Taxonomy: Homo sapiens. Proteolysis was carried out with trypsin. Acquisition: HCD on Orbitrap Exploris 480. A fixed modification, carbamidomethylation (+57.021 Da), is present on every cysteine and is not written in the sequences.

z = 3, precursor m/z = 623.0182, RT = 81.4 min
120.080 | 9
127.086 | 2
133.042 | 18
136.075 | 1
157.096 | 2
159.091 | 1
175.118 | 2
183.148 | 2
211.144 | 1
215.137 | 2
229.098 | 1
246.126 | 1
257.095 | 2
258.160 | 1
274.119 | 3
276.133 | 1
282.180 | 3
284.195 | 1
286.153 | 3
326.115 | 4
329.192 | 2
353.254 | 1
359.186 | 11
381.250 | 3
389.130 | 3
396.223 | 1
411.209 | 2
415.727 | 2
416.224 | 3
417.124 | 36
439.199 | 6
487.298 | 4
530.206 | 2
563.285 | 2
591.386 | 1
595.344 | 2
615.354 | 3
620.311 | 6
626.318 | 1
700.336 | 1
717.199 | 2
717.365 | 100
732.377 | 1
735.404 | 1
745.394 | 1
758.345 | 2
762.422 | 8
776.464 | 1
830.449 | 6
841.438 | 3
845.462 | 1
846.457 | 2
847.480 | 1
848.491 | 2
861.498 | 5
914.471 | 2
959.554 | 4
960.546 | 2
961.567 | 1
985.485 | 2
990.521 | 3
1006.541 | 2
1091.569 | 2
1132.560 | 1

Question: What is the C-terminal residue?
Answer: Arginine, symbol R.

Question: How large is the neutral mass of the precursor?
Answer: 1866.033 Da, the result of (m/z minus 1.00728) times 3.

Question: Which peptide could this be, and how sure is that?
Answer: PLAVPLGQTEVFQALQR
Confidence in the match: almost certain, 99%

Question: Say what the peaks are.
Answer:
F immonium 120.080
y(1) 175.118
a(2) 183.148
b(2) 211.144
b(3) 282.180
y(2)-17 286.153
a(4) 353.254
b(4) 381.250
y(4) 487.298
b(6) 591.386
y(5) 615.354
y(6)-17 745.394
y(6) 762.422
b(8) 776.464
y(7) 861.498
y(9) 1091.569

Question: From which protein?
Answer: THO complex subunit 6 (THOC6, Q86W42), residues 6 to 22.

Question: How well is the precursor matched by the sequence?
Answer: The calculated m/z equals 623.0194; accordingly, the error equals -1.9 ppm.

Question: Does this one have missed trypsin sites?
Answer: No, none.